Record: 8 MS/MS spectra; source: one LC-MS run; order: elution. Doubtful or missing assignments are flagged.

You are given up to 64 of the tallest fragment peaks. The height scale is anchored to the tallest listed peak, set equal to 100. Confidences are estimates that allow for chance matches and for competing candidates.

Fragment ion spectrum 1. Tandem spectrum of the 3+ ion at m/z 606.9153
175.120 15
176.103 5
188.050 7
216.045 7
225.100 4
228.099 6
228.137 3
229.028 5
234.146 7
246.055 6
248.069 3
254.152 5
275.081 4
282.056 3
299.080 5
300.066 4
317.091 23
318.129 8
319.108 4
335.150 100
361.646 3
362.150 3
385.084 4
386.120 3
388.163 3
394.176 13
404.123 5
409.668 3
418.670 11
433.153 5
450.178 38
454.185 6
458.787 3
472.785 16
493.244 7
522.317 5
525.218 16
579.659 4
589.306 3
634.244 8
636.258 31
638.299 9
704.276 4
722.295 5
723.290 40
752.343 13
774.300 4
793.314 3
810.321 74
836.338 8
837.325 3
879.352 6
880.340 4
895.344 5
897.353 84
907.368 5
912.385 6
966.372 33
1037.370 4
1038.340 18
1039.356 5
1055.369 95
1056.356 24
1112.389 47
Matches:
- N(deam)SHHSSANAC(cam)NIMC(cam)SK: 90%
Theoretical neutral mass: 1817.7243 Da
Peak annotations: 234.15 = y2; 361.65 = b7^2; 394.18 = y3; 409.67 = b8-H2O^2; 418.67 = b8^2; 454.19 = b9^2; 525.22 = y4; 638.30 = y5; 704.28 = b7-H2O; 722.30 = b7; 752.34 = y6; 793.31 = b14^2; 836.34 = b8; 895.34 = y7-NH3; 907.37 = b9; 912.39 = y7; 966.37 = y8-NH3

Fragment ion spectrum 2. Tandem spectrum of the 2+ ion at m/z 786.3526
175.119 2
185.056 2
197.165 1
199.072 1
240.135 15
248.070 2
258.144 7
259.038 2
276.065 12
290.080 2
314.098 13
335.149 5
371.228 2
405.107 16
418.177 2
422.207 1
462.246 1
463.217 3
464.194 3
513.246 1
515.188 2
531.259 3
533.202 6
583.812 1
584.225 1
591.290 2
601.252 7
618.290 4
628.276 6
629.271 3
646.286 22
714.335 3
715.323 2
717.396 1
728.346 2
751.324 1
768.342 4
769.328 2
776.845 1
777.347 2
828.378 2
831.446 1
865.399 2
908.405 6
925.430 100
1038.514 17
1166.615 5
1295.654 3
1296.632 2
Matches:
- DC(cam)EKIPNIHEC(cam)R at M+1: 90%
Theoretical neutral mass: 1569.7028 Da
Peak annotations: 175.12 = y1; 240.14 = int(EK-H2O); 248.07 = a2; 258.14 = int(EK); 276.07 = b2; 290.08 = int(C(cam)E); 335.15 = y2; 371.23 = int(EKI); 405.11 = b3; 418.18 = int(C(cam)EK); 462.25 = int(PNIH); 463.22 = y7^2; 464.19 = y3; 515.19 = b4-H2O; 531.26 = int(C(cam)EKI); 533.20 = b4; 583.81 = y9^2; 584.23 = y4-NH3; 591.29 = int(PNIHE); 601.25 = y4; 618.29 = a5; 628.28 = b5-H2O; 646.29 = b5; 714.34 = y5; 728.35 = y11^2; 751.32 = int(PNIHEC(cam)); 777.35 = prec-NH3^2; 828.38 = y6; 908.41 = y7-NH3; 925.43 = y7; 1038.51 = y8; 1166.62 = y9; 1295.65 = y10

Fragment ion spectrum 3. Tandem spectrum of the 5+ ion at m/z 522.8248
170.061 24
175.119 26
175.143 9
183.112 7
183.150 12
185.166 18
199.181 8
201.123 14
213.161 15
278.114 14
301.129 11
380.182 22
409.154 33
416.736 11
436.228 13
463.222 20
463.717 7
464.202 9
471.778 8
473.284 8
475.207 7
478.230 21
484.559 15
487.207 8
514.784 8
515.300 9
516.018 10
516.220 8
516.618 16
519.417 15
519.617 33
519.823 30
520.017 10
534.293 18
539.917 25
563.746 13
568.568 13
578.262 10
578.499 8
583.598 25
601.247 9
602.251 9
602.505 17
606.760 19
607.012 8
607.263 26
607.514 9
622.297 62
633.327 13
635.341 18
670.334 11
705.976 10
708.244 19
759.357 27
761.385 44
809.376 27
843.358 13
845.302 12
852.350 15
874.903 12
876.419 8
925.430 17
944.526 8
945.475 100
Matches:
- WN(deam)GHNDHMGSC(cam)RPIGMHGENFR: 60%
- WNGHN(deam)DHMGSC(cam)RPIGMHGENFR: 25%
Source protein: Gamma-crystallin N (CRYGN, M3YC57)
Peak annotations, assuming the first: 175.12 = y1; 380.18 = y6^2; 436.23 = y3; 519.42 = prec-NH3^5; 519.62 = prec-NH3^5 M+1; 539.92 = y14^3; 583.60 = y15^3; 622.30 = y5; 708.24 = b6-NH3; 759.36 = y6; 809.38 = y14^2; 845.30 = b7-NH3; 852.35 = b15-NH3^2; 874.90 = y15^2

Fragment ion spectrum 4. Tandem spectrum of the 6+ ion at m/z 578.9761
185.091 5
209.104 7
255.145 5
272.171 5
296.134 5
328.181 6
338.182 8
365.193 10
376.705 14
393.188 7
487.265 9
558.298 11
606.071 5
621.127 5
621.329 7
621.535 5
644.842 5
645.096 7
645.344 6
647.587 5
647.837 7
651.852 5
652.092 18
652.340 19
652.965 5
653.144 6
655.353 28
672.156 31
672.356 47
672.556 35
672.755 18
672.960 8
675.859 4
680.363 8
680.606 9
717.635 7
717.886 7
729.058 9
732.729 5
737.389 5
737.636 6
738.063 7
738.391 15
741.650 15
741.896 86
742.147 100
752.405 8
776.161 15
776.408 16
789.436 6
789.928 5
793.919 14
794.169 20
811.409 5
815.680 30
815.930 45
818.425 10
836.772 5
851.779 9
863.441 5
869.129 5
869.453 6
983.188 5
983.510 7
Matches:
- LPSAHPSARPPWYFQRPPRPPPPSPPASQPR: 60%
Peak annotations: 255.15 = y2-NH3; 272.17 = y2; 328.18 = y6^2; 376.71 = y7^2; 487.27 = y4; 558.30 = y5; 655.35 = y6; 672.36 = b7-H2O; 752.41 = y7; 789.44 = y15^2

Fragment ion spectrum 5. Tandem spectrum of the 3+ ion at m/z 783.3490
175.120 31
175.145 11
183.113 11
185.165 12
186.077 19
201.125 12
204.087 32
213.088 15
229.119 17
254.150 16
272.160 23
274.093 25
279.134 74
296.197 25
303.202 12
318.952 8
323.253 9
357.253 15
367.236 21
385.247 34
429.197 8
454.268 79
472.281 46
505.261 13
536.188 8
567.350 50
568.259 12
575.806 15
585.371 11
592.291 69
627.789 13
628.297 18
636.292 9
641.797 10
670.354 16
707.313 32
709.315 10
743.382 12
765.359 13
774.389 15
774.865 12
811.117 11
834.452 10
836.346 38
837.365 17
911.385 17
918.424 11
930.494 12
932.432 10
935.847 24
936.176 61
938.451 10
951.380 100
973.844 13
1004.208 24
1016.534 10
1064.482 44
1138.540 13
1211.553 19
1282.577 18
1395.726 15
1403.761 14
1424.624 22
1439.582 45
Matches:
- LDKDKPDYC(cam)FLDEDSGLC(cam)R at M+2: 99%
Theoretical neutral mass: 2345.0304 Da
Peak annotations: 175.12 = y1; 201.13 = a2; 229.12 = b2; 505.26 = y4; 568.26 = b9^2; 592.29 = y5; 641.80 = b10^2; 707.31 = y6; 836.35 = y7; 951.38 = y8; 1064.48 = y9; 1211.55 = y10; 1282.58 = b10

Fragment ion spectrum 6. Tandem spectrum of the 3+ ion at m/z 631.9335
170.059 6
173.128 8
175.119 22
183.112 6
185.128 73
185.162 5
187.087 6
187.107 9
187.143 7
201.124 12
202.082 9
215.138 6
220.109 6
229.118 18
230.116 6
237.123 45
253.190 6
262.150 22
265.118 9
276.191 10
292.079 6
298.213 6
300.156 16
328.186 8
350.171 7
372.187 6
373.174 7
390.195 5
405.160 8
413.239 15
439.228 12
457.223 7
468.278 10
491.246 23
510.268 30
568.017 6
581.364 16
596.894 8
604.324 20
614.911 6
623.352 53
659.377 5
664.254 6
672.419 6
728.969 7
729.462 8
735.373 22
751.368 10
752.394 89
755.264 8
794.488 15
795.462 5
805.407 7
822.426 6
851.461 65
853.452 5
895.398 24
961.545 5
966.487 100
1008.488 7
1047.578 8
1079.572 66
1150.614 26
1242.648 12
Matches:
- TYSNEC(cam)MLC(cam)MLTQN(deam)K: 95%
Theoretical neutral mass: 1892.7777 Da
Peak annotations: 187.09 = y3-NH3^2; 237.12 = a2; 265.12 = b2; 372.19 = y3-H2O; 373.17 = y3-NH3; 390.20 = y3; 491.25 = y4; 604.32 = y5; 735.37 = y6; 755.26 = b6; 895.40 = y7; 1008.49 = y8

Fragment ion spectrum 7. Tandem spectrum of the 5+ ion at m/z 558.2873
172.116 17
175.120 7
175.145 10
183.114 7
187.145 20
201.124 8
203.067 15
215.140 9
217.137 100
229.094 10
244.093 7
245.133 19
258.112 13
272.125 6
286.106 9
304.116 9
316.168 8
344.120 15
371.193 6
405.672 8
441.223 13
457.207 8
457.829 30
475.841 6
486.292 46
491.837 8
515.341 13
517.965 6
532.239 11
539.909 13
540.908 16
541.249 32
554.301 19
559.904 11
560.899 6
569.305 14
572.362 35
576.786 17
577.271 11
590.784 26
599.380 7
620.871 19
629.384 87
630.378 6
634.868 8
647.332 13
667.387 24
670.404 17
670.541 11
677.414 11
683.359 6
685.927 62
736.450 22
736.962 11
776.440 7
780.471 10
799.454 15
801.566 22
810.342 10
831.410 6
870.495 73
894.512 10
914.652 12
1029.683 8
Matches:
- KEQDGDHITGVLQEVDQNIILHER at M+1: 98%
Theoretical neutral mass: 2785.3995 Da
Peak annotations: 175.12 = y1; 405.67 = b7^2; 441.22 = y3; 532.24 = b10-H2O^2; 541.25 = b10^2; 554.30 = y4; 569.31 = y9^2; 590.78 = b11^2; 647.33 = b12^2; 667.39 = y5; 683.36 = y11^2; 780.47 = y6; 810.34 = b7; 894.51 = y7

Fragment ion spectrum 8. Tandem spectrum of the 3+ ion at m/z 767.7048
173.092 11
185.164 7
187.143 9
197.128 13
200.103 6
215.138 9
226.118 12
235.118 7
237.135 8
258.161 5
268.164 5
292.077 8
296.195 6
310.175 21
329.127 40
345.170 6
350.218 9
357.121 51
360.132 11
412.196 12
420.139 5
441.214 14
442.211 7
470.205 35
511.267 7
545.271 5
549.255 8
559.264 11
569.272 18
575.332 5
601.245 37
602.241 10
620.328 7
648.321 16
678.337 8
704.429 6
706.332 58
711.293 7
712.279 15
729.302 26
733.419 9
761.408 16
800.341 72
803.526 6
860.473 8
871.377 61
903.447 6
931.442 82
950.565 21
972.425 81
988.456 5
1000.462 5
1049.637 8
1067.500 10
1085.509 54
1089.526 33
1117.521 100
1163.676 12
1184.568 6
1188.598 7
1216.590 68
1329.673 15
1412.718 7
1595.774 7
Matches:
- C(pyrocam)GGVLVHPQWVLTAAQC(cam)MYK: 70%
Peak annotations: 173.09 = int(TA); 187.14 = int(LT-CO); 197.13 = int(LT-H2O); 200.10 = int(AQ); 215.14 = int(LT); 226.12 = int(PQ); 235.12 = int(HP); 237.14 = int(VH); 292.08 = int(C(cam)M); 310.18 = y2; 329.13 = a4; 350.22 = int(LVH); 357.12 = b4; 360.13 = int(AQC(cam)); 412.20 = int(PQW); 420.14 = int(QC(cam)M); 441.21 = y3; 442.21 = a5; 470.21 = b5; 511.27 = int(PQWV); 549.26 = int(HPQW); 559.26 = b10^2; 569.27 = b6; 601.25 = y4; 678.34 = a7; 706.33 = b7; 712.28 = y5-NH3; 729.30 = y5; 800.34 = y6; 871.38 = y7; 903.45 = a9; 931.44 = b9; 972.43 = y8; 1067.50 = y9-H2O; 1085.51 = y9; 1089.53 = a10; 1117.52 = b10; 1184.57 = y10; 1188.60 = a11; 1216.59 = b11; 1329.67 = b12; 1412.72 = b13-H2O; 1595.77 = y13

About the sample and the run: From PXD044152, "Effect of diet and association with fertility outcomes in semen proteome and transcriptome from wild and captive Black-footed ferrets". This sample is of Mustela nigripes origin. Semen from wild and captive black-footed ferrets kept on different diets (wild prairie dog diet, control horsemeat diet, vitamin E supplemented diet, carcass diet) was profiled by proteomics and transcriptomics to explore links between diet, captivity and fertility. For proteomics, semen from animals of the same diet group was pooled because protein amounts were small. The digestion used trypsin.